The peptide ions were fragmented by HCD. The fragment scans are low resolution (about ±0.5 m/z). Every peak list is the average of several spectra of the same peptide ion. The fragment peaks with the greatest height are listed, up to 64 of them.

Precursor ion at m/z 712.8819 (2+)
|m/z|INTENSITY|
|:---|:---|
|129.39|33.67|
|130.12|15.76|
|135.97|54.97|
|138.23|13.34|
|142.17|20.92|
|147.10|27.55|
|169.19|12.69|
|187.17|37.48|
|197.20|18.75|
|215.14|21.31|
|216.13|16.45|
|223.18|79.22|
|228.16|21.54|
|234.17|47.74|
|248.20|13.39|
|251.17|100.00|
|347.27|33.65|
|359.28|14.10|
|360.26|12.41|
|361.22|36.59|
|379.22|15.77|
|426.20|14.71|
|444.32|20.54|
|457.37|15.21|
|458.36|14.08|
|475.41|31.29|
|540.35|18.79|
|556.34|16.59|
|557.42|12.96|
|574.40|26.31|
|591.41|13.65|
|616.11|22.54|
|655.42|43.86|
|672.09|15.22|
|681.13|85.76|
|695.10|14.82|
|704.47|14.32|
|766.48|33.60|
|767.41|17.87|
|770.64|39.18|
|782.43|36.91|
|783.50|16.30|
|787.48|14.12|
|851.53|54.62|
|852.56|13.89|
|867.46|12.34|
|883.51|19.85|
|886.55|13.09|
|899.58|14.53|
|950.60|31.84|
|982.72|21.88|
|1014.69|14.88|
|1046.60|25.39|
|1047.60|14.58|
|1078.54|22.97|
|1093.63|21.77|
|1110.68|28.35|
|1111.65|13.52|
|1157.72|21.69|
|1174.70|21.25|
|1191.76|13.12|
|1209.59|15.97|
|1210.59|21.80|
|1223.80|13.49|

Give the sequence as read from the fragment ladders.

The precursor at m/z 712.8819, charge 2+, has a neutral mass of 1423.749 Da.

y ladder, starting at 19.018 for water plus a proton, read from the C-terminus:
y1 147.10: +128.08 = K/Q
y2 234.17: +87.07 = S
y3 347.27: +113.10 = L/I
y4 475.41: +128.14 = K/Q
y5 574.40: +98.99 = V
y7 770.64: +196.24 = perhaps P + V (order unknown)
y8 899.58: +128.94 = E
y9 1046.60: +147.02 = tentatively F, or M(+15.99)
y10 1174.70: +128.10 = K/Q
Last y ion to MH+: 250.06 = perhaps C + F, or C + M(+15.99), or H + L/I, or S + Y (order unknown)

b ladder from the N-terminus, baseline proton = 1.007:
b2 251.17: +250.16 = perhaps C + F, or C + M(+15.99), or H + L/I, or S + Y (order unknown)
b3 379.22: +128.05 = K/Q
b5 655.42: +276.20 = perhaps E + F, or E + M(+15.99), or L/I + Y (order unknown)
b7 851.53: +196.11 = perhaps P + V (order unknown)
b8 950.60: +99.07 = V
b9 1078.54: +127.94 = K/Q
b10 1191.76: +113.22 = L/I
Beyond the last b ion, up to the whole peptide (MH+, less water): 214.99 = perhaps K/Q + S, or N + T (order unknown)

So far the sequence reads {250.16}(K/Q){147.02}E{196.11}V(K/Q)LS(K/Q), with masses in place of the unread parts. L = Leu or Ile.

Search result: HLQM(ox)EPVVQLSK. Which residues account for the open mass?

HL weighs 250.143, for the gap of 250.16.
M(ox) weighs 147.035, for the gap of 147.02.
PV weighs 196.121, for the gap of 196.11.
The peptide's calculated mass is 1423.749 Da.

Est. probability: 99%
Fragment ions: 251.17 [b2] | 223.18 [a2] | 851.53 [b7] | 234.17 [y2] | 655.42 [b5] | 770.64 [y7] | 361.22 [b3-H2O] | 347.27 [y3] | 950.60 [b8] | 475.41 [y4] | 147.10 [y1] | 574.40 [y5] | 1046.60 [y9] | 1078.54 [b9] | 1174.70 [y10] | 556.34 [y5-H2O] | 379.22 [b3] | 130.12 [y1-NH3] | 1047.60 [y9 M+1] | 899.58 [y8] | 852.56 [b7 M+1] | 1191.76 [b10]